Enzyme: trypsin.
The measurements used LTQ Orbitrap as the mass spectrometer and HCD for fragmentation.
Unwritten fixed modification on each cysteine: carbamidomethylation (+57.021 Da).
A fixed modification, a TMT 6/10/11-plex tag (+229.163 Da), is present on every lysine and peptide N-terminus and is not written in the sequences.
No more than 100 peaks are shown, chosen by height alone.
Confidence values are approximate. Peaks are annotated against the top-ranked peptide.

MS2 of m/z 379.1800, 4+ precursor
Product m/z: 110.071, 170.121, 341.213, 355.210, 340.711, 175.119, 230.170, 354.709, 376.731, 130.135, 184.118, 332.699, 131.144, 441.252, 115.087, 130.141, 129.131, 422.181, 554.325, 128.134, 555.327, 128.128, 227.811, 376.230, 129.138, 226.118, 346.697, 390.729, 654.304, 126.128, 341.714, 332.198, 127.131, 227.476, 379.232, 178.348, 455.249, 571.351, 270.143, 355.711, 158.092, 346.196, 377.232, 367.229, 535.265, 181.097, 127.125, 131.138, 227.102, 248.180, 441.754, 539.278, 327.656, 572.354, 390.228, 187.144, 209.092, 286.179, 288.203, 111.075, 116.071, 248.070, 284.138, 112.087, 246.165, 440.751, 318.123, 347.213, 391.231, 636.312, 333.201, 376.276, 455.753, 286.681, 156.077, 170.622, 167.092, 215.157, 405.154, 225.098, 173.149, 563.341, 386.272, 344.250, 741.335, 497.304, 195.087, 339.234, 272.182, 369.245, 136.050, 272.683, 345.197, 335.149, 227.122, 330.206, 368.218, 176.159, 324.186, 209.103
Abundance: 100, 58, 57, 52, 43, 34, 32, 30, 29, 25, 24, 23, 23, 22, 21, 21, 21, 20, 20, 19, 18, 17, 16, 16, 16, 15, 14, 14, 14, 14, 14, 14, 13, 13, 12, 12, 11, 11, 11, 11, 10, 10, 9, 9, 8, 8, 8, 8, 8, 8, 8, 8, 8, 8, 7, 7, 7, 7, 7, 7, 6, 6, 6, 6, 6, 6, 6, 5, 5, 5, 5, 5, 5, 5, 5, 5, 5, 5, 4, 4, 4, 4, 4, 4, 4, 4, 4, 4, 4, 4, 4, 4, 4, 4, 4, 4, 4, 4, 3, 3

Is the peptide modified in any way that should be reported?
No, none.

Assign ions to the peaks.
y1 175.119; y2 335.149; y3 422.181; y4 535.265; y5 636.312; b1 367.229; b1^2 184.118; b3 539.278; b3^2 270.143; b4 654.304; b4^2 327.656; b5 741.335; y1-NH3 158.092; y2-NH3 318.123; y3-NH3 405.154; a1 339.234; H immonium 110.071; R-NH3 immonium 112.087; cleaved tag 230.170; reporter 126.128; reporter 127.125; reporter 127.131; reporter 128.128; reporter 128.134; reporter 129.131; reporter 129.138; reporter 130.135; reporter 130.141; reporter 131.138; reporter 131.144; H immonium+i 111.075

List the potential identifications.
HGDDSHTISCR
ID confidence: 0.99

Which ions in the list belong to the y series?
y1, y2, y3, y4 and y5.

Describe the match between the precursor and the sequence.
The mass error is -2.2 ppm, as the calculated m/z is 379.1808.

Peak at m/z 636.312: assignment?
The signal at m/z 636.312 is annotated y5: the last 5 residues (TISCR), charge 1+.